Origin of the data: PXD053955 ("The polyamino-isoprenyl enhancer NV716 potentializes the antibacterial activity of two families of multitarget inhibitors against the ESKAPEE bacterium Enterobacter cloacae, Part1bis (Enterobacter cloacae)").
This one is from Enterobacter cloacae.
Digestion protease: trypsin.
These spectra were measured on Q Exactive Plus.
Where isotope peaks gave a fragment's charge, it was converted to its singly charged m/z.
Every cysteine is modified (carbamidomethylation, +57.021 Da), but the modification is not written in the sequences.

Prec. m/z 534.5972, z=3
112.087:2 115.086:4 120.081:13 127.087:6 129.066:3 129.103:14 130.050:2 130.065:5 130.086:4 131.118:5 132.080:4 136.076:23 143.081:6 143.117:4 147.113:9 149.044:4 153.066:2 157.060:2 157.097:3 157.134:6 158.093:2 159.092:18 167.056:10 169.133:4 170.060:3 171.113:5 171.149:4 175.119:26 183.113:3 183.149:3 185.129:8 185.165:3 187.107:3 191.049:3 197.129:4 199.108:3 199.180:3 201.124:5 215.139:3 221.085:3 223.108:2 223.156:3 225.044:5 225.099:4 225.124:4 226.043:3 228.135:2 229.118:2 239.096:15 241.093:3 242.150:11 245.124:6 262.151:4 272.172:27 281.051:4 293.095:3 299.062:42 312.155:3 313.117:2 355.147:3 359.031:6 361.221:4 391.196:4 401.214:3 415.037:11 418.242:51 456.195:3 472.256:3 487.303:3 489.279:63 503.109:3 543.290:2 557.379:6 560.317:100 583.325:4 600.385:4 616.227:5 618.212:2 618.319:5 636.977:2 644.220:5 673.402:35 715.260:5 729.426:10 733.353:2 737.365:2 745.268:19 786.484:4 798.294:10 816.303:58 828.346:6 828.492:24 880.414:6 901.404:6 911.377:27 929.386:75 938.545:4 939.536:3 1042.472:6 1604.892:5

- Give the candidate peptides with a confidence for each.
  TPPCCEALIAAGVSR (almost certain, 99%)

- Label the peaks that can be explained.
  175.119 y1; 262.151 y2; 361.221 y3; 418.242 y4; 489.279 y5; 560.317 y6; 673.402 y7; 786.484 y8; 199.108 b2; 456.195 b4; 616.227 b5; 745.268 b6; 816.303 b7; 929.386 b8; 1042.472 b9; 158.093 y1-NH3; 245.124 y2-NH3; 401.214 y4-NH3; 472.256 y5-NH3; 543.290 y6-NH3; 798.294 b7-H2O; 911.377 b8-H2O; 171.113 a2; 115.086 internal-AA-CO; 129.066 internal-AG; 129.103 internal-GV-CO; 143.081 internal-AA; 157.097 internal-GV; 157.134 internal-AL-CO; 185.129 internal-AL; 187.107 internal-VS; 228.135 internal-AGV; 355.147 internal-PPC; 644.220 internal-PPCCE; 715.260 internal-PPCCEA; 112.087 Imm-R-NH3